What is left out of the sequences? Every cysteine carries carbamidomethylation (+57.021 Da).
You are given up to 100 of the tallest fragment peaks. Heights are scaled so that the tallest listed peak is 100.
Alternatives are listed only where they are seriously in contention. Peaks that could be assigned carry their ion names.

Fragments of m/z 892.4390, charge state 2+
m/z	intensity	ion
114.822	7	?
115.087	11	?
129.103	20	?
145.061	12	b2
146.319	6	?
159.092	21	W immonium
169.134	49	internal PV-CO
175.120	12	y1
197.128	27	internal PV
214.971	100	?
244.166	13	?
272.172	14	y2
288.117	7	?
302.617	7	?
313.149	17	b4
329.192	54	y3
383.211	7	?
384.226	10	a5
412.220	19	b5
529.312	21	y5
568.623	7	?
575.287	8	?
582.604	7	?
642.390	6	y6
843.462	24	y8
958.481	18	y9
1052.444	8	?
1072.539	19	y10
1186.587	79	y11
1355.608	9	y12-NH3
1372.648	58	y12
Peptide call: SGAPVWNNDNSLTVGPR
Reliability: confident, 99%
Chemical formula: C76H118N24O26 | Monoisotopic mass: 1782.8649 Da | Mass error: -0.8 ppm | Bonds covered: 12 of 16 | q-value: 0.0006 | Source protein: Catalase (LOC100826491, I1HA44) | Position in protein: 21-37 | Organism: Brachypodium distachyon | Measured neutral mass: 1782.863 Da | Termini: one end was not made by the enzyme | Residues the ladder does not order: S1-G2, A3-P4, N10-S11, T13-V14

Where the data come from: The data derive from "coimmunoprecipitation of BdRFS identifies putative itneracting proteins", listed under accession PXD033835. The sample was prepared from Brachypodium distachyon. Digestion: trypsin. What were the spectra measured on? Q Exactive HF. Peaks come from MaxQuant's processed lists, in which most multiply charged fragments are given as 1+.